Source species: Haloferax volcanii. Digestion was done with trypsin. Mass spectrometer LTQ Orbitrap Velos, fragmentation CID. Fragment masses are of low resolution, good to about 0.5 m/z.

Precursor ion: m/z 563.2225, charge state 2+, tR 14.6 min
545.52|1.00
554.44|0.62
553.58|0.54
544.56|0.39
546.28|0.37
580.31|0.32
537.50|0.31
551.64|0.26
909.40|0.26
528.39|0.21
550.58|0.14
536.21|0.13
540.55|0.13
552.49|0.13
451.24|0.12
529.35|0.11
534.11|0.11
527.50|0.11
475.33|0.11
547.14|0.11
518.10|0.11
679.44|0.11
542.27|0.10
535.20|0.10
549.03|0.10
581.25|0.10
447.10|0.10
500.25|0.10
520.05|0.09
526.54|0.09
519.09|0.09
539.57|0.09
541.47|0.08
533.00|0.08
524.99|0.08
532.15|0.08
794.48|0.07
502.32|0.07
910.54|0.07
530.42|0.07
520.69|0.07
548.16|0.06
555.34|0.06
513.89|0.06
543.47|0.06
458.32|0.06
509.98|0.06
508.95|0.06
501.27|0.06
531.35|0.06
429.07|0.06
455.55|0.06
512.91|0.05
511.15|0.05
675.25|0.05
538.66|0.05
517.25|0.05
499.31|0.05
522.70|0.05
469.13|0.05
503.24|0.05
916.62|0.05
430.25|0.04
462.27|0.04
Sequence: TDDDVEEM[Oxidation]R [99%]
Elemental formula: C42H68N12O22S
Calculated monoisotopic mass: 1124.4292 Da
Intensity explained: 21%
Bond coverage: 5 of 8
Precursor neutral mass: 1124.430 Da
Annotation: 451.24 [y3], 580.31 [y4], 679.44 [y5], 794.48 [y6], 909.40 [y7], 447.10 [b4], 675.25 [b6], 554.44 [precursor-H2O^2+], 581.25 [y4 isotope], 910.54 [y7 isotope]